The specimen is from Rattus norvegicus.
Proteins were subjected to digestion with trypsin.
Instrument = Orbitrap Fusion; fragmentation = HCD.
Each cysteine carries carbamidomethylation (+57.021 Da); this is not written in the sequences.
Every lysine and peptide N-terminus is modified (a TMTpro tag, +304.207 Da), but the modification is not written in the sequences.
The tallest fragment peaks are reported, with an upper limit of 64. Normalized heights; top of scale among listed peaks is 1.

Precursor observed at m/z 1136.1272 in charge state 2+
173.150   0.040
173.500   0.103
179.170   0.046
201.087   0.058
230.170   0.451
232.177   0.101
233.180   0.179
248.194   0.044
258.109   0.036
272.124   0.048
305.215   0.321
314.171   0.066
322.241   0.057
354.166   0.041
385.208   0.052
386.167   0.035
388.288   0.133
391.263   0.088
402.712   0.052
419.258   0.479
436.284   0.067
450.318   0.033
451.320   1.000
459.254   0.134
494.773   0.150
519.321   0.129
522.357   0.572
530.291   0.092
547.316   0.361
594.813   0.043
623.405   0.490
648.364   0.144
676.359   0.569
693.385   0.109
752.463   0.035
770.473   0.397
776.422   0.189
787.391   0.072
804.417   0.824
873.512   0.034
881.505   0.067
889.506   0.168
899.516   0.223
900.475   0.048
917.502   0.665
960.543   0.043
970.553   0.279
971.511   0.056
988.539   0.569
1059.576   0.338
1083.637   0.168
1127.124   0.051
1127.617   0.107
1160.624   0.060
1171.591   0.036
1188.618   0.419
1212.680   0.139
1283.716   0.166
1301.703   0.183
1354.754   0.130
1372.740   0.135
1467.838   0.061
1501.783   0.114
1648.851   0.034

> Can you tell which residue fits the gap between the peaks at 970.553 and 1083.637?
The peaks are 113.084 apart, matching leucine or isoleucine (L/I) with residue mass 113.084.

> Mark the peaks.
451.320 is y1 | 522.357 is y2 | 623.405 is y3 | 770.473 is y4 | 899.516 is y5 | 970.553 is y6 | 1083.637 is y7 | 1212.680 is y8 | 1283.716 is y9 | 1354.754 is y10 | 1467.838 is y11 | 419.258 is b1 | 547.316 is b2 | 676.359 is b3 | 804.417 is b4 | 917.502 is b5 | 988.539 is b6 | 1059.576 is b7 | 1188.618 is b8 | 1301.703 is b9 | 1372.740 is b10 | 1501.783 is b11 | 1648.851 is b12 | 752.463 is y4-H2O | 881.505 is y5-H2O | 530.291 is b2-NH3 | 787.391 is b4-NH3 | 900.475 is b5-NH3 | 971.511 is b6-NH3 | 1171.591 is b8-NH3 | 391.263 is a1 | 519.321 is a2 | 648.364 is a3 | 776.422 is a4 | 889.506 is a5 | 960.543 is a6 | 1160.624 is a8 | 1127.124 is precursor-H2O++ | 1127.617 is precursor-NH3++ | 201.087 is AE internal | 258.109 is QE internal | 272.124 is AAE internal | 314.171 is AEL internal | 385.208 is LAAE internal | 386.167 is QEQ internal | 305.215 is tag ion

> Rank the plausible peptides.
- NQEQLAAELAEFTAK (0.99)

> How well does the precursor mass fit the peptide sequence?
Calculated m/z: 1136.1275; error: -0.2 ppm.

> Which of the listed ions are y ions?
y1, y2, y3, y4, y5, y6, y7, y8, y9, y10 and y11.